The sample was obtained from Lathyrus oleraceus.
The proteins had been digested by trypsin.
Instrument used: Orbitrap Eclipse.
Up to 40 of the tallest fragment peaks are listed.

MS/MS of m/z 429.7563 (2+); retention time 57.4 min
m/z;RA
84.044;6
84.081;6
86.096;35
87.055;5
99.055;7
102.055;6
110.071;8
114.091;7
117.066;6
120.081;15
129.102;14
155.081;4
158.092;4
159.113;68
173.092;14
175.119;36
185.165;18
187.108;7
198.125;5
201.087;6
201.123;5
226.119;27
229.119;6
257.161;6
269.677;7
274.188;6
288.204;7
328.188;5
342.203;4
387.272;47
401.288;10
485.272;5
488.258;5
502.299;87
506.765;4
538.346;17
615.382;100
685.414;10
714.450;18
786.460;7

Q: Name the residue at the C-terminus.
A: Arginine (R)

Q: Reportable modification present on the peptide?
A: None.

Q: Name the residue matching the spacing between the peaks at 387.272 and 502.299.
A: Observed 115.027, residue mass 115.027, matched to aspartate (D).

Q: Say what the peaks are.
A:
| m/z | ion |
|---|---|
| 84.08 | immonium K-NH3 |
| 86.10 | immonium L/I |
| 158.09 | y1-NH3 |
| 175.12 | y1 |
| 201.12 | DL-CO internal |
| 226.12 | b2-H2O |
| 229.12 | DL internal |
| 288.20 | y2 |
| 328.19 | LDV internal |
| 387.27 | y3 |
| 485.27 | y4-NH3 |
| 502.30 | y4 |
| 615.38 | y5 |

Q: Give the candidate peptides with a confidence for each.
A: KDLDVLR
Match confidence: near certain
Runners-up: none close
Probable co-eluting peptide: SVAEDTFHIIR, 3+, precursor 429.89. Ions: b2 187.11, y3 401.29, y4 538.35, y5 685.41, y6 786.46